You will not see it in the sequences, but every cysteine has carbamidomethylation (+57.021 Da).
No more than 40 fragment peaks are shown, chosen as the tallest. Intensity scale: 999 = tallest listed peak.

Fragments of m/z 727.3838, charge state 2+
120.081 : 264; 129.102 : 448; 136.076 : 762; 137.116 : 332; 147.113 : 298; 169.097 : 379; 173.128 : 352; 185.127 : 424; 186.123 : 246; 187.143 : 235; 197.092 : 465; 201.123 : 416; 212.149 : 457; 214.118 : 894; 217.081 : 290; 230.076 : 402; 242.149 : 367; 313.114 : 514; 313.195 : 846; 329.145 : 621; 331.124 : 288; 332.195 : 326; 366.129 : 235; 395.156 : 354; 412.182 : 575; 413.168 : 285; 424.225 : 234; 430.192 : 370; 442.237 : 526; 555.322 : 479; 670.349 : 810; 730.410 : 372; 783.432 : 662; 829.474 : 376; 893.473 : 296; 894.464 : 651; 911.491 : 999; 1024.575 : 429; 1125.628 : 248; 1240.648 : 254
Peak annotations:
y1-H2O: 137.116
a2: 186.123
b2-NH3: 197.092
y2: 212.149
b2: 214.118
internal-DT: 217.081
internal-ND: 230.076
internal-IQ: 242.149
internal-NDT-H2O: 313.114
y3: 313.195
b3: 329.145
internal-NDT: 331.124
b4-H2O: 412.182
b4-NH3: 413.168
y4-H2O: 424.225
b4: 430.192
y4: 442.237
y5: 555.322
y6: 670.349
y7: 783.432
y8-H2O: 893.473
y8-NH3: 894.464
y8: 911.491
y9: 1024.575
y10: 1125.628
y11: 1240.648
Top candidate: VNDTIQIDLETGK[Label:13C(6)15N(2)] (confidence 99%)
Elemental formula: C55[13C]6H104N14[15N]2O24 | Precursor error: -1.4 ppm | Matched intensity: 71% | Protein match: Small ribosomal subunit protein eS4, X isoform (RPS4X, P62701) | Location: 156-168 | Observed mass: 1452.753 Da | Order taken from the database: V1-N2, G12-K13

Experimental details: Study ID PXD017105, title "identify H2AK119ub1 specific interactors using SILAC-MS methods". Sample organism: Homo sapiens. Recorded for this sample: strain: HEK293T; material: nuclear extract pull-down; extract: mononucleosome pull-down, in-gel digest; bait: H2AK119ub1 mononucleosome and unmodified H2A mononucleosome mixed. The protein sample was treated with trypsin for digestion. Instrument used: Q Exactive. Fragmentation used: HCD.